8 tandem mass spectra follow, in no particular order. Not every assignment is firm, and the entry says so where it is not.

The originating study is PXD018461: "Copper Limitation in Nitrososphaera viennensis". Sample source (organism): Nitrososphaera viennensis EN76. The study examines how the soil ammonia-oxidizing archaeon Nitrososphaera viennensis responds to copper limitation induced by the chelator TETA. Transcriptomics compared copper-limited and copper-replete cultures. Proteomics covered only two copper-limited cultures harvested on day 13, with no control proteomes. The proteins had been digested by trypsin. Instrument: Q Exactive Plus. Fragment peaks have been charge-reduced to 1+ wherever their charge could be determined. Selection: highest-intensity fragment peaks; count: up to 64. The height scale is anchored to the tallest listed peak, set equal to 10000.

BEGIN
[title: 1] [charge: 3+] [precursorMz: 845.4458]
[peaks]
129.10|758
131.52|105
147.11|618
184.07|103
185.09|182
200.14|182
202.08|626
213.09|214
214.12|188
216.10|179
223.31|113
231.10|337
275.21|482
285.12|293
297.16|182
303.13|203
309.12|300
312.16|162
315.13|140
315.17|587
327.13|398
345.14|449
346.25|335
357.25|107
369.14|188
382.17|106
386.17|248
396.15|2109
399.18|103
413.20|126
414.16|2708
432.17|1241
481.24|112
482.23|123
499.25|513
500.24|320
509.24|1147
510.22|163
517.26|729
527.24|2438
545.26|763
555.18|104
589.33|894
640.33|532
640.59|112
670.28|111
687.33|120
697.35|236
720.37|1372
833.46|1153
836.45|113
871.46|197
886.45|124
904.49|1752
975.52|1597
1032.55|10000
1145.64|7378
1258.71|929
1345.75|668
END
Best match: no peptide assigned

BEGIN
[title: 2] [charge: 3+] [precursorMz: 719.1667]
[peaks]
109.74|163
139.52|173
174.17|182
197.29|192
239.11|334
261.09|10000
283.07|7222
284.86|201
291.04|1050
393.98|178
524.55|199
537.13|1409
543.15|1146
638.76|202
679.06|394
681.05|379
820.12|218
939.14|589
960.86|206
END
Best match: no peptide assigned

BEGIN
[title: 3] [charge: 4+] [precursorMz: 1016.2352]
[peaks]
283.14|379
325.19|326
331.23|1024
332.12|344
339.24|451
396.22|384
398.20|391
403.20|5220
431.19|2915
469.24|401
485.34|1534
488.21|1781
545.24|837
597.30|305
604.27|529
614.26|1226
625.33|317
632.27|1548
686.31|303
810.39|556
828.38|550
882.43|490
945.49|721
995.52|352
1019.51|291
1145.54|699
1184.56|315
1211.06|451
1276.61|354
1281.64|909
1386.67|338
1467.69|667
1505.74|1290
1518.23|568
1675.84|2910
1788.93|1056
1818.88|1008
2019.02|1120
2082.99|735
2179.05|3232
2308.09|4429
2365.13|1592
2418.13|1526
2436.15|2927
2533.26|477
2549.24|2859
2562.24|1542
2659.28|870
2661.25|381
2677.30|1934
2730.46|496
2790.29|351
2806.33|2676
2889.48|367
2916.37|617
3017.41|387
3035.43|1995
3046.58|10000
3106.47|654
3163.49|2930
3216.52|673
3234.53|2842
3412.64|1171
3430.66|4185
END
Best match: no confident match

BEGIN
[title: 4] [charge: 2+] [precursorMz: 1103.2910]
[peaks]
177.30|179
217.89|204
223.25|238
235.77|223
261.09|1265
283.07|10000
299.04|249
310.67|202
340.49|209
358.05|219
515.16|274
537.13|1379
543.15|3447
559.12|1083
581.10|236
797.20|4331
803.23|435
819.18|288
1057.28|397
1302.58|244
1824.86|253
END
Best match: no reliable match

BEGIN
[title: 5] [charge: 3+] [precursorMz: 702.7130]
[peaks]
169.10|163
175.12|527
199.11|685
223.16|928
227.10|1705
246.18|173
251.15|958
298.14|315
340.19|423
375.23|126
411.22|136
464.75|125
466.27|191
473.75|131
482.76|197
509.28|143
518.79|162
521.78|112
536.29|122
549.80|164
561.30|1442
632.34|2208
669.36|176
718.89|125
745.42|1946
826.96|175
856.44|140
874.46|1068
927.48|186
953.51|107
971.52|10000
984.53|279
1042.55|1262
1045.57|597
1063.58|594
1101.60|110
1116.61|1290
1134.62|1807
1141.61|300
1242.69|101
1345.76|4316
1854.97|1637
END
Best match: EGKKPEPPTVAPEIAGELSR as its M+1 isotope (90%)
Peak assignments: 175.12 y1, 375.23 y3, 561.30 y5, 632.34 y6, 745.42 y7, 874.46 y8, 971.52 y9, 1042.55 y10, 521.78 y10++, 1141.61 y11, 718.89 y14++, 669.36 b6, 482.76 b9++, 1063.58 b10, 1134.62 b11, 856.44 y8-H2O, 953.51 y9-H2O, 298.14 b3-NH3, 473.75 b9-H2O++, 1045.57 b10-H2O, 1116.61 b11-H2O, 169.10 AP internal, 199.11 PT internal, 227.10 PE internal, 340.19 PEI internal, 411.22 APEI internal, 466.27 PPTVA internal

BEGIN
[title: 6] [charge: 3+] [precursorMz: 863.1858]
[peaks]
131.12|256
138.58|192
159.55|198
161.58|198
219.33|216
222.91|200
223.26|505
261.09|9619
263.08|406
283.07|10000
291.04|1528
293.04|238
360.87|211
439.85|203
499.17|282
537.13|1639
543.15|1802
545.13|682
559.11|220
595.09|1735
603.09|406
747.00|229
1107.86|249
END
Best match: unassigned

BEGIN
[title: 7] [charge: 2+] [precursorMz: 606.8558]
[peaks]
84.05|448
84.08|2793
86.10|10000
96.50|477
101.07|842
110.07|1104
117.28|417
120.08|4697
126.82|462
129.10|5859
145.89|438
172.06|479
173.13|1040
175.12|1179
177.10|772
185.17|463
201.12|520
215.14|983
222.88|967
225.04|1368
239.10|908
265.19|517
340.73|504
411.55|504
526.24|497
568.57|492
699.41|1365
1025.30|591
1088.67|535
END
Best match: unidentified

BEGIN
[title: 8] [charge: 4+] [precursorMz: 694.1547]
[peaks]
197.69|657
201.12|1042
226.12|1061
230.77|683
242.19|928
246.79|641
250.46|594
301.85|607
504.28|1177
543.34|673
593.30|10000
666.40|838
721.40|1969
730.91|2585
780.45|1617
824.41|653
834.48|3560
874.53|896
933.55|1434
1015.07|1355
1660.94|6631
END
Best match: unassigned